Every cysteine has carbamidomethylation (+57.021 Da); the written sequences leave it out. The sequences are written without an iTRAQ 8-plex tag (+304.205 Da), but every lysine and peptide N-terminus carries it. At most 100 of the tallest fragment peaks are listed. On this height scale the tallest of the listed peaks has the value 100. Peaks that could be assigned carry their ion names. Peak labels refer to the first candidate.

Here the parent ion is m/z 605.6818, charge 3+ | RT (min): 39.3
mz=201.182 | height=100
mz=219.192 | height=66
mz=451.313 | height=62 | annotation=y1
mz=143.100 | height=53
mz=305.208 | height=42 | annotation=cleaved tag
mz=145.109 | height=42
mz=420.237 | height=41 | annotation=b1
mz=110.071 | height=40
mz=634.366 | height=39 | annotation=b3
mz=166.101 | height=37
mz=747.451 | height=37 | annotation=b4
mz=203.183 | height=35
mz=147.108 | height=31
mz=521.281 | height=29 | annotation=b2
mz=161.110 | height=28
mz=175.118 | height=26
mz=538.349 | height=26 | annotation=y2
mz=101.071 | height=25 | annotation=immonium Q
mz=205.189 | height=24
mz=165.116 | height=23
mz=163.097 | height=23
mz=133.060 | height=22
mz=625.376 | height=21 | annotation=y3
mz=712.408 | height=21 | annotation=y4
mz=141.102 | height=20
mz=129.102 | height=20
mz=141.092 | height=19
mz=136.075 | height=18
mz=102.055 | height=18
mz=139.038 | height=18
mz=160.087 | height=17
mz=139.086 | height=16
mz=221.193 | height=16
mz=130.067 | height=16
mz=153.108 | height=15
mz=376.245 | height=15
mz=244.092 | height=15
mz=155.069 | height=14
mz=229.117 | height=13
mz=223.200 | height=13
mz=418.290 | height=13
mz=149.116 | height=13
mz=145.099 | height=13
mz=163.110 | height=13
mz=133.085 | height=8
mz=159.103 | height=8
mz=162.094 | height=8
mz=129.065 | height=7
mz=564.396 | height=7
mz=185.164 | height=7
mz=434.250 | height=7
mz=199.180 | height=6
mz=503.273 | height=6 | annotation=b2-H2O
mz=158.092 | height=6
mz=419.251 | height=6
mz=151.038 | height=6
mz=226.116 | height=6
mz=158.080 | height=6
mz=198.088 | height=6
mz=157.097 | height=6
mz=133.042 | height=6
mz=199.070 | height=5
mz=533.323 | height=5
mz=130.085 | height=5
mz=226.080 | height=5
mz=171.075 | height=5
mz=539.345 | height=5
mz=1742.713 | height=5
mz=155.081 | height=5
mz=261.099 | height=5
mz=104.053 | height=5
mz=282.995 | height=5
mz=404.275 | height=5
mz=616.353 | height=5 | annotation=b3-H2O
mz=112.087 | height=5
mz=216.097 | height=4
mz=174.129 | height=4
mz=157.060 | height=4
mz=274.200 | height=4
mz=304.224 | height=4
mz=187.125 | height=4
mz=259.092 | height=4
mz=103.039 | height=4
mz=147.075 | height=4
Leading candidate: N[+0.9840]TLLLDQSSSK
Match probability: 98%
Elemental formula: C64[13C]14H135N19[15N]2O27 | Calculated monoisotopic mass: 1814.0247 Da | Intensity explained: 25% | Backbone bonds with an ion: 8 of 10 | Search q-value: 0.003 | From protein: Accessory gland protein Acp36DE (Acp36DE, Q9V3R1) | Protein's organism: Drosophila melanogaster | Neutral mass: 1814.024 Da

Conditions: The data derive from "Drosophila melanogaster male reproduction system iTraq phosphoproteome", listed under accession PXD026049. The sample comes from Drosophila melanogaster. Recorded for this sample: material: male reproductive system (testis, accessory gland, ejaculatory duct, ejaculatory bulb); extract: TiO2 phosphopeptide enrichment; mixed conditions: Wolbachia wMel-infected and uninfected males, 3 replicates each. Proteolytic enzyme: trypsin. Instrument: Q Exactive HF, HCD.